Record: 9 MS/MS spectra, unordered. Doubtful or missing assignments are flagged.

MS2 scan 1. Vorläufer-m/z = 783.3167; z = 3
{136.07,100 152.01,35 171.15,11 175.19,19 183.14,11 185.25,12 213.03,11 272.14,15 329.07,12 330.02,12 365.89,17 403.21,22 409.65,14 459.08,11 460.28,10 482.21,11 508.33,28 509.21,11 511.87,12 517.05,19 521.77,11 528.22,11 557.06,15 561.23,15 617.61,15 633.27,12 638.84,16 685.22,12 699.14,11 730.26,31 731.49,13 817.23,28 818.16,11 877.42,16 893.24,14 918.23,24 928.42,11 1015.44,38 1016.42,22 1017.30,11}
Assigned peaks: 175.19 y1, 183.14 b2-H3PO4, 365.89 y6++, 403.21 y3, 482.21 b4, 508.33 y9++, 633.27 y5, 730.26 y6, 817.23 y7, 818.16 y7 isotope, 877.42 b8-H3PO4, 918.23 y8, 1015.44 y9, 1016.42 y9 isotope
Candidate: S[Phospho]LSNS[Phospho]NPDISGTPTSPDDEVR (25%); alternatively S[Phospho]LSNSNPDISGT[Phospho]PTSPDDEVR (15%); alternatively S[Phospho]LS[Phospho]NSNPDISGTPTSPDDEVR (10%); alternatively S[Phospho]LSNSNPDIS[Phospho]GTPTSPDDEVR (10%); alternatively none of these (40%)

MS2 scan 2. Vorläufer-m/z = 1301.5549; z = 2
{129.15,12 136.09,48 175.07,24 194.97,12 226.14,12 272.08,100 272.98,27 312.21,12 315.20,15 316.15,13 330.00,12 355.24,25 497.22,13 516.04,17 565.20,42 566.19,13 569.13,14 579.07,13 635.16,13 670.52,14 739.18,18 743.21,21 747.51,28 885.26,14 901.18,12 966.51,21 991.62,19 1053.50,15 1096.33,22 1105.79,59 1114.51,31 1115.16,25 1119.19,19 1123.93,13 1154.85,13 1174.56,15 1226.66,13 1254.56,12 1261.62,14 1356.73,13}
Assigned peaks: none made
Candidate: none found

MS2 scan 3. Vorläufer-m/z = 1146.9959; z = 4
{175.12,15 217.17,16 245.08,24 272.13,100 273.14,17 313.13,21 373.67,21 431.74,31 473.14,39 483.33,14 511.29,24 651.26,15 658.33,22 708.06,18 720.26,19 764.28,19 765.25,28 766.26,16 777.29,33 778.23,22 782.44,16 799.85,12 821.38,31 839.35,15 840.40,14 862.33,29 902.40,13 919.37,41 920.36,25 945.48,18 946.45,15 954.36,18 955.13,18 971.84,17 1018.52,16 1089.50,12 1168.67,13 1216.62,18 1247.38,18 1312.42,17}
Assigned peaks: none made
Candidate: not identified

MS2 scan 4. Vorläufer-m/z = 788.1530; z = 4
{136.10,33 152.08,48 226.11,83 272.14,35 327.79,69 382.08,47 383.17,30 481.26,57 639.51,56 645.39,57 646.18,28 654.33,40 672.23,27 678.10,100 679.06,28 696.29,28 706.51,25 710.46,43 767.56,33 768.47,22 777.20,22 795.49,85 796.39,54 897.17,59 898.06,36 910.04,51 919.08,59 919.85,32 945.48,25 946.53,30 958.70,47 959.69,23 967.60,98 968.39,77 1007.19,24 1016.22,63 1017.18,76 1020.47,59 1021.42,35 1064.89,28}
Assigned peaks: none made
Candidate: no confident match

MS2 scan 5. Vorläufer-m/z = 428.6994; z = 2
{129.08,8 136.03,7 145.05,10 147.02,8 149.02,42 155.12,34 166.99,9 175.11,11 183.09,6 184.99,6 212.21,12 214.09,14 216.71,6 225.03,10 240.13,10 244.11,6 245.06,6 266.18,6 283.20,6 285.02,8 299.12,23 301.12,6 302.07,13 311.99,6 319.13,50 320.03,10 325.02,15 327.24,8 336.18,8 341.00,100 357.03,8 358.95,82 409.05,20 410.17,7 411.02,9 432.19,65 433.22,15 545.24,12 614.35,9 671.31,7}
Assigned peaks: 145.05 b2, 175.11 y1, 214.09 b3-H3PO4, 216.71 y4++, 244.11 y2-H2O, 301.12 y3-H2O, 302.07 y3-NH3, 311.99 b3, 319.13 y3, 327.24 b4-H3PO4, 336.18 y7-H3PO4++, 432.19 y4, 433.22 y4 isotope, 545.24 y5, 614.35 y6-H3PO4, 671.31 y7-H3PO4
Candidate: SGS[Phospho]IIGSR (90%); alternatively S[Phospho]GSIIGSR (10%)
PTMs: phosphorylation on S3 | Theoretical neutral mass: 855.3851 Da | Stretches of unproven order: S1-G2, G6-S7

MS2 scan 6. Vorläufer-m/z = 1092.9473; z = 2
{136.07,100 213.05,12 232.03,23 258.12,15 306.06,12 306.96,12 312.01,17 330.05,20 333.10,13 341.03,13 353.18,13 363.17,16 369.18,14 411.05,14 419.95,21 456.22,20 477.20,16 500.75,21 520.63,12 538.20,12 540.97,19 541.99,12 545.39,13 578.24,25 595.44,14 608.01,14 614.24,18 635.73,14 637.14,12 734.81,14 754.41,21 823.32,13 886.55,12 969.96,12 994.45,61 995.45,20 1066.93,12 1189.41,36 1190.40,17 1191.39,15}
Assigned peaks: none made
Candidate: unidentified

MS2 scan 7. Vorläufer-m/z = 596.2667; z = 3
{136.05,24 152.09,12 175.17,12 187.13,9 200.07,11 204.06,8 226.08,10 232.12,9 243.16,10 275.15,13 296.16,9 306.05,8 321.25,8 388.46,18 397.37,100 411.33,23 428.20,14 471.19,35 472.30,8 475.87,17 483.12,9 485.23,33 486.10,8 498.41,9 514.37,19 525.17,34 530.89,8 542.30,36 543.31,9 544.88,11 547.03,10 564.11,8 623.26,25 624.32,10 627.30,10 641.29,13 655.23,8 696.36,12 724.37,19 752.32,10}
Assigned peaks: 175.17 y1, 232.12 y2, 243.16 y5++, 411.33 b8-H3PO4++, 471.19 b4, 472.30 b4 isotope, 475.87 b9-H3PO4++, 483.12 y9++, 485.23 y5, 486.10 y5 isotope, 525.17 b9++, 542.30 b5, 543.31 b5 isotope, 623.26 y11++, 641.29 y7-H3PO4, 655.23 b6, 724.37 b7-H3PO4
Candidate: RVTNAIS[Phospho]PESS[Phospho]PGVGR (85%); alternatively RVTNAIS[Phospho]PES[Phospho]SPGVGR (15%)
PTMs: phosphorylation on S7 and phosphorylation on S11 | Theoretical neutral mass: 1785.7812 Da | Stretches of unproven order: R1-N4, P8-E9, S10-S11, P12-V14

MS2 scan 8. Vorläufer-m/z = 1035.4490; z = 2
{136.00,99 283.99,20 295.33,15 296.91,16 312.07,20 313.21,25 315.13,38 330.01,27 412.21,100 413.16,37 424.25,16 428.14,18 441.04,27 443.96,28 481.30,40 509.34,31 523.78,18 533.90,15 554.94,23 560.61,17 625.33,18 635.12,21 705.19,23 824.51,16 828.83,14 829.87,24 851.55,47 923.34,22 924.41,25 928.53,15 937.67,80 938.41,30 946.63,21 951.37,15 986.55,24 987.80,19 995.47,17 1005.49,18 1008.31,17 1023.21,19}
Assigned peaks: 313.21 b3-H3PO4, 315.13 y3, 412.21 y4, 413.16 y4 isotope, 441.04 b4-H3PO4, 481.30 y5-H3PO4, 625.33 b6-H3PO4, 705.19 b6-H2O, 851.55 y9-H3PO4, 924.41 b9-H3PO4, 986.55 p-H3PO4++, 1005.49 b9-NH3
Candidate: RSS[Phospho]QPSPTTVPASDS[Phospho]PPAK (35%); alternatively RS[Phospho]SQPSPTTVPASDS[Phospho]PPAK (15%); alternatively RSSQPSPTT[Phospho]VPASDS[Phospho]PPAK (15%); alternatively RSSQPS[Phospho]PTTVPASDS[Phospho]PPAK (15%); alternatively none of these (20%)

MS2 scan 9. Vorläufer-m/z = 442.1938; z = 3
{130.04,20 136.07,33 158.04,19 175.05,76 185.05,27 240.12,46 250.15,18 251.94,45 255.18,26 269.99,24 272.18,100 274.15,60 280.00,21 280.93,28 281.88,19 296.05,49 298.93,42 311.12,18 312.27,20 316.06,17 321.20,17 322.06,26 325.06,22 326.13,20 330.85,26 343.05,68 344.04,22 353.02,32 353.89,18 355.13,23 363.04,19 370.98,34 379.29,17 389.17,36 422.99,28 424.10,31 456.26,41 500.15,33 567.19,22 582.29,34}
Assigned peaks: 136.07 immonium Y, 158.04 y1-NH3, 175.05 y1, 272.18 y2, 296.05 b3, 322.06 b6-H3PO4++, 343.05 y3, 370.98 b6++, 456.26 y4
Candidate: ASHYS[Phospho]DQLAPR (65%); alternatively AS[Phospho]HYSDQLAPR (30%)

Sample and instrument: Organism: Mus musculus. The study asks how the cytoskeletal protein betaIV-spectrin regulates sprouting angiogenesis and VEGF receptor 2 signaling. Proteomes and phosphoproteomes of control and betaIV-spectrin knockdown (shRNA) mouse embryonic endothelial cells were compared by label-free LC-MS/MS. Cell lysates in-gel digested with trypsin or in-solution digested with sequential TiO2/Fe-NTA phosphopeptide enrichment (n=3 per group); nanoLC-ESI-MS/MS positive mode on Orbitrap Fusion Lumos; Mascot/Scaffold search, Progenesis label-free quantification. Mass spectrometer used: Orbitrap Fusion Lumos. Expect fragment mass errors of up to 0.5 m/z.